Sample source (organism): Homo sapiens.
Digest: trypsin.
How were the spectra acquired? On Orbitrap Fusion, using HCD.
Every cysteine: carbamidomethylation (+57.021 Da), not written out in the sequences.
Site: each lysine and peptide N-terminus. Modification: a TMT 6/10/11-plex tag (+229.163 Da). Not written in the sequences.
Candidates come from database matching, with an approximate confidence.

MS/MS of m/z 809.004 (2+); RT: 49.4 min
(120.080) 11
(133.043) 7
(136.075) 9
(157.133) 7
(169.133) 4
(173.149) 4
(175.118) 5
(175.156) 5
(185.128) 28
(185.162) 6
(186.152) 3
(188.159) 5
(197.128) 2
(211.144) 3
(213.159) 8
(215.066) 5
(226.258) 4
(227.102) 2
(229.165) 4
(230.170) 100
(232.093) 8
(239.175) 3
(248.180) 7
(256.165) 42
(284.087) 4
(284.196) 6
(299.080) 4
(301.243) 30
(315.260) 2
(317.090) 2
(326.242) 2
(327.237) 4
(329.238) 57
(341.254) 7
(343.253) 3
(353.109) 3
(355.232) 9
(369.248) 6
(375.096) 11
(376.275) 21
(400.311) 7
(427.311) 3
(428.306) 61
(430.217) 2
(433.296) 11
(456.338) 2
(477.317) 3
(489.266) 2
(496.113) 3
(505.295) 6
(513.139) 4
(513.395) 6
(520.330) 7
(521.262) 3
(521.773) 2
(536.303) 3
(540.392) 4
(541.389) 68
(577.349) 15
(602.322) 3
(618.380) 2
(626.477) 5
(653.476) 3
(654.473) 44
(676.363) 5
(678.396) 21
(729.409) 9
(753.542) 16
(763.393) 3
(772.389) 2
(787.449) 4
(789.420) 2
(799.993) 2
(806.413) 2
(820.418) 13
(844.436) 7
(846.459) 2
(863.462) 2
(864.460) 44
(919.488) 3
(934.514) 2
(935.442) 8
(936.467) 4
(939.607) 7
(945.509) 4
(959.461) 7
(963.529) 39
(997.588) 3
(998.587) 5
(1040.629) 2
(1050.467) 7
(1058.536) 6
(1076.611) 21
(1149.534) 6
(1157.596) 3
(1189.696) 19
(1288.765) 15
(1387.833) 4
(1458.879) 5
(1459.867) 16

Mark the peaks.
* 376.275 = y_1
* 433.296 = y_2
* 520.330 = y_3
* 577.349 = y_4
* 678.396 = y_5
* 864.460 = y_7
* 963.529 = y_8
* 1076.611 = y_9
* 1189.696 = y_10
* 1288.765 = y_11
* 329.238 = b_1
* 428.306 = b_2
* 541.389 = b_3
* 654.473 = b_4
* 753.542 = b_5
* 939.607 = b_7
* 301.243 = a_1
* 400.311 = a_2
* 513.395 = a_3
* 626.477 = a_4
* 799.993 = p-H2O²⁺
* 213.159 = internal-VL
* 326.242 = internal-VLI
* 230.170 = cleaved tag

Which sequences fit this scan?
VVLIVGETGSGK (99%)